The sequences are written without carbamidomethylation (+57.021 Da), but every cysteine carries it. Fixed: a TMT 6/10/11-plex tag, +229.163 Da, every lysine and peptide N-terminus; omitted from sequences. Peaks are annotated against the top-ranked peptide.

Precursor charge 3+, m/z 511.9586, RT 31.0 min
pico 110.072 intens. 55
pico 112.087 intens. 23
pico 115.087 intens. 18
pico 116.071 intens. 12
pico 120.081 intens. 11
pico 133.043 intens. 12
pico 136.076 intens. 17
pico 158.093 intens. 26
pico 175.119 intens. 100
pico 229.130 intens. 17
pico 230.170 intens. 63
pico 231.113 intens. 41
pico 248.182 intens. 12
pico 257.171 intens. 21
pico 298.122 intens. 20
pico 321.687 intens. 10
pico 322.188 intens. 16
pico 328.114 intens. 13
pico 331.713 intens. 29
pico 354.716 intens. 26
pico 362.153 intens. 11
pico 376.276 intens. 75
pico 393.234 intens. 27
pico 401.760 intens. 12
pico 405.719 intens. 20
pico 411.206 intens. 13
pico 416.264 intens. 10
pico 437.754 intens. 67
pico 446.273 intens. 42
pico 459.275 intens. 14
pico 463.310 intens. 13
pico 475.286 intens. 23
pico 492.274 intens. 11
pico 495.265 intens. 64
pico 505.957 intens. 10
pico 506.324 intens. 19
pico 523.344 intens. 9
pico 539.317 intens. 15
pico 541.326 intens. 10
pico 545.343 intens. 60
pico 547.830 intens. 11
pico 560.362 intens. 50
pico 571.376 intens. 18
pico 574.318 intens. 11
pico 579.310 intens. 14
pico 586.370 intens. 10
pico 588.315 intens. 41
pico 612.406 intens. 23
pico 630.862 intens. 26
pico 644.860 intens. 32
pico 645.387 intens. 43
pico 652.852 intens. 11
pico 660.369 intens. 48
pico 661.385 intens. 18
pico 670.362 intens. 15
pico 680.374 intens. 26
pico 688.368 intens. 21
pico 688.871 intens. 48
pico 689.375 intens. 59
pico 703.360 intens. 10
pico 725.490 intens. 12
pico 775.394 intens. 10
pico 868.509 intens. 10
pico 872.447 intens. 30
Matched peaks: 175.119 (y1+); 446.273 (y4+); 545.343 (y5+); 660.369 (y6+); 775.394 (y7+); 872.447 (y8+); 393.234 (b1+); 331.713 (b3++); 437.754 (b5++); 495.265 (b6++); 588.315 (b8++); 644.860 (b9++); 680.374 (b10++); 158.093 (y1-NH3+); 229.130 (y2-NH3+); 645.387 (b3-NH3+); 579.310 (b8-H2O++); 505.957 (precursor-H2O+++); 328.114 (internal-PDD); 112.087 (immonium R-NH3); 136.076 (immonium Y); 230.170 (tag ion)
Matches: {"YLRPDDVSLAR": "firm, 99%"}
Modified residues: only the fixed ones
Elemental formula: C65[13C]4H113N18[15N]O20
Calculated mass: 1532.8514 Da
Error: +1.7 ppm
Share of listed intensity explained: 48%
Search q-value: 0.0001
Neutral mass: 1532.854 Da

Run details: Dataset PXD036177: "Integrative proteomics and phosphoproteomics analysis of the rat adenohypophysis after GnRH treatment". The analysed material came from Rattus norvegicus. Sample details: material: adenohypophysis; multiplexed conditions: negative control and GnRH (gonadorelin) treated. Peptides were produced with trypsin as the protease. Instrument: Q Exactive HF (fragmentation by HCD).